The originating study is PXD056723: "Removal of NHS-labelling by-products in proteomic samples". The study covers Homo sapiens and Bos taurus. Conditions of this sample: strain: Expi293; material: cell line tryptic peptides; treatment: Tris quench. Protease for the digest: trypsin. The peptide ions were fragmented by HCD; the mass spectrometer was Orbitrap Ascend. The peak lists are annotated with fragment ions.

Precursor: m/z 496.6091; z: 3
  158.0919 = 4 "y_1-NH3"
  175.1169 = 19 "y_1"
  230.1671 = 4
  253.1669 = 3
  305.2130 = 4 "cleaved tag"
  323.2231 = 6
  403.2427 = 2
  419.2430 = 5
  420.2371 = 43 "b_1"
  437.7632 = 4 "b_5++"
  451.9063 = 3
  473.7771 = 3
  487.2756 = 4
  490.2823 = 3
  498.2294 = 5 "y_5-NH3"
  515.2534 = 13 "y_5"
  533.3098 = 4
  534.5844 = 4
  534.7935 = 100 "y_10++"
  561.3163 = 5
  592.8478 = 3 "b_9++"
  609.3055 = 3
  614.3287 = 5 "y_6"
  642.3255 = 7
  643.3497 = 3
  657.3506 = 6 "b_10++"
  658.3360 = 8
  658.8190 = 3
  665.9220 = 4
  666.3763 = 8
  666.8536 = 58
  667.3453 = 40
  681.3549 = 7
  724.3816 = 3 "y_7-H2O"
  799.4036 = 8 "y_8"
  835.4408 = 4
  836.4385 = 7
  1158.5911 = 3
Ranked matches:
  [TMTpro]-DLRGQVPGGER - confident
Modifications: a TMTpro tag on the N-terminus | Precursor mass error: -8.2 ppm | Share of listed intensity explained: 52% | Backbone bonds with an ion: 6 of 10 | Protein match: Mapk-regulated corepressor-interacting protein 1 (MCRIP1, C9JLW8) | Organism: Homo sapiens